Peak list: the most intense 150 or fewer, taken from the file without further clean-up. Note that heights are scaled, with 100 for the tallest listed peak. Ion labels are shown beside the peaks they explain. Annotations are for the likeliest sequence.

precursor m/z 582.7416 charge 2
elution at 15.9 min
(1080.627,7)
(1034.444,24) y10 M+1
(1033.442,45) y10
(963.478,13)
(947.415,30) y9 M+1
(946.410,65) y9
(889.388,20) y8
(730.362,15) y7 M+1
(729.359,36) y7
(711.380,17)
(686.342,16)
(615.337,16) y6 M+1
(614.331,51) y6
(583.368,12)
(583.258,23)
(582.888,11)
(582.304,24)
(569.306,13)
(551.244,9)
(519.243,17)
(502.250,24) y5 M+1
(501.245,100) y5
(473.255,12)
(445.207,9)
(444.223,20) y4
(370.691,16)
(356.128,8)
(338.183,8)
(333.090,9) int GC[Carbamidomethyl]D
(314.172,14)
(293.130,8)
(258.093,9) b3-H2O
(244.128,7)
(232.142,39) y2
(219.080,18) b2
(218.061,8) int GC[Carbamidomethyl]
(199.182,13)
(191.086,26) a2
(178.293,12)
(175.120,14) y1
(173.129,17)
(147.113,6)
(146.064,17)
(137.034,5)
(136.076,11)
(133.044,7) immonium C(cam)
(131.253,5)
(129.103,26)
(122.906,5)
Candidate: MSGC[Carbamidomethyl]DLGPDGR (confidence 0.99)
Modified residues: carbamidomethylation on C4 | Monoisotopic mass: 1163.4699 Da | Intensity explained: 61% | Bonds covered: 9 of 10 | From protein: HLA class I histocompatibility antigen, C alpha chain (HLA-C, P10321) | Residues: 122-132

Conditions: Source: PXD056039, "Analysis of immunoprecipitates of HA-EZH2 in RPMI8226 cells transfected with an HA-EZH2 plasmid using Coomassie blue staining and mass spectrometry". Source species: Homo sapiens. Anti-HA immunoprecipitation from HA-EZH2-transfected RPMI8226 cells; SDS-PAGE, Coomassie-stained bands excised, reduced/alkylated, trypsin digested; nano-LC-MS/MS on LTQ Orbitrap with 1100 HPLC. The sample: strain: RPMI8226; material: myeloma cell line immunoprecipitate; genotype: transfected with HA-EZH2 plasmid; treatment: anti-HA immunoprecipitation (bait HA-EZH2); extract: anti-HA immunoprecipitate, SDS-PAGE gel band, trypsin digest. Peptides were generated by digestion with trypsin. Instrument = LTQ Orbitrap; fragmentation = HCD.